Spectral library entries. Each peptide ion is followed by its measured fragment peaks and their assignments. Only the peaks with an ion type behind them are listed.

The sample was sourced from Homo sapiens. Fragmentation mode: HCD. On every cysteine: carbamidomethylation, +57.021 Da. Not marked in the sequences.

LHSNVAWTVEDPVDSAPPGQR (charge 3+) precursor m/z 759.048
159.093 (0.089) Imm-W
169.135 (0.115) int. PV-CO
173.130 (0.049) int. TV-CO
175.121 (0.037) y1+
185.093 (0.018) int. DP-CO
197.130 (0.057) int. PV
201.125 (0.064) int. TV
213.088 (0.020) int. DP
251.152 (0.054) b2+
277.658 (0.200) y5++
312.158 (0.181) int. DPV
344.148 (0.043) int. VED
399.190 (0.027) int. PVDS
427.186 (0.051) int. DPVD
440.231 (0.022) y4-NH3+
445.197 (0.053) int. TVED
446.235 (0.044) b8-H2O++
455.236 (0.032) b8++
457.255 (0.129) y4+
470.230 (0.028) int. PVDSA
495.764 (0.044) b9-H2O++
503.265 (0.024) y10-H2O++
512.269 (0.115) y10++
537.283 (0.070) y5-NH3+
551.298 (0.100) b5+
554.309 (1.000) y5+
622.335 (0.156) b6+
625.347 (0.139) y6+
675.334 (0.022) b12++
712.379 (0.324) y7+
780.417 (0.037) a7+
791.397 (0.021) b7-NH3+
808.415 (0.193) b7+
827.407 (0.450) y8+
891.454 (0.122) b8-H2O+
909.465 (0.111) b8+
926.475 (0.090) y9+
990.523 (0.063) b9-H2O+
1005.520 (0.019) y10-H2O+
1008.533 (0.067) b9+
1023.530 (0.303) y10+
1137.578 (0.067) b10+
1138.565 (0.124) y11+
1234.585 (0.021) b11-H2O+
1252.605 (0.156) b11+
1267.603 (0.059) y12+
Estimated probability: 99%

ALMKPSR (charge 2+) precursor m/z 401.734
157.134 (0.577) a2+
175.119 (0.127) y1+
185.093 (0.018) int. PS
185.129 (0.268) b2+
235.639 (0.033) y4-NH3++
244.154 (0.067) y4++
245.126 (0.019) y2-NH3+
260.143 (0.127) int. MK
262.151 (0.018) y2+
309.673 (0.173) y5++
341.194 (0.045) y3-H2O+
342.176 (0.113) y3-NH3+
359.204 (0.914) y3+
366.215 (0.178) y6++
469.288 (0.027) y4-H2O+
470.272 (0.031) y4-NH3+
487.299 (0.514) y4+
601.315 (0.041) y5-NH3+
618.339 (1.000) y5+
731.423 (0.050) y6+
Estimated probability: 99%